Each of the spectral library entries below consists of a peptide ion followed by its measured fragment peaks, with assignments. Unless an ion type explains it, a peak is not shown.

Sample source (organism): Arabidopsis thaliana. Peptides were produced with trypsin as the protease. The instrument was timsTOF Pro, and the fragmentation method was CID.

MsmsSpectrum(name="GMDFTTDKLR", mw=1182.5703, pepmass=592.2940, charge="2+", data={304.0999: (12, "b3"), 358.2140: (3, "y6-H2O++"), 367.2242: (4, "y6++"), 416.3070: (16, "y3"), 514.3027: (6, "y4-NH3"), 531.3232: (11, "y4"), 552.2164: (2, "b5"), 583.3043: (2, "p-H2O++"), 583.7803: (2, "p-NH3++"), 632.3831: (15, "y5"), 715.4075: (4, "y6-H2O"), 733.4318: (100, "y6"), 880.5023: (31, "y7"), 995.5345: (37, "y8"), 1183.5978: (43, "p")})
Probability correct: 99%